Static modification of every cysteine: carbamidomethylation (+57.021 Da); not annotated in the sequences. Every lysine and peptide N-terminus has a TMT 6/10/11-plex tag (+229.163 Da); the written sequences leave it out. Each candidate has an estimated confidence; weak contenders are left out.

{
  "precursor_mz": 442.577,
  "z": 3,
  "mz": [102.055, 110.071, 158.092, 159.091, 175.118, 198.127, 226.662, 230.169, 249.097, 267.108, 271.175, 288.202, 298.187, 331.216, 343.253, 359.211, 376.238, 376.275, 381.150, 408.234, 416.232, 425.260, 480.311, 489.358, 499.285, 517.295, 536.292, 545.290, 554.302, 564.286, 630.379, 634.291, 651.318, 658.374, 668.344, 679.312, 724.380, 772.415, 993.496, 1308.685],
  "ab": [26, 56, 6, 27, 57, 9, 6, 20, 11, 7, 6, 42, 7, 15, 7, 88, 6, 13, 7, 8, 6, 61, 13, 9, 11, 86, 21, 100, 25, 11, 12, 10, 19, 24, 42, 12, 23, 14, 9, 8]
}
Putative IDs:
- EWLNEHLR: 0.99
Modified residues: only the fixed ones | Formula: C57[13C]4H93N16[15N]O16 | Explained intensity: 83% | Bond coverage: 7 of 7 | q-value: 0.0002 | Species: Nematostella vectensis | Neutral mass: 1324.709 Da
Matched peaks: 545.29: b2, 359.21: b1, 517.30: a2, 425.26: y3, 175.12: y1, 110.07: imm H, 668.34: y5, 288.20: y2, 159.09: imm W, 102.06: imm E, 554.30: y4, 658.37: b3, 536.29: y4-H2O, 230.17: tag ion, 651.32: y5-NH3, 331.22: a1, 772.42: b4, 630.38: a3, 249.10: int. EH-H2O, 408.23: y3-NH3, 267.11: int. EH, 381.15: int. NEH, 271.18: y2-NH3, 158.09: y1-NH3

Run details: The origin of the sample is Nematostella vectensis. Sample conditions: material: decellularized mesoglea (extracellular matrix). The proteins had been digested by trypsin. MS used: Q Exactive.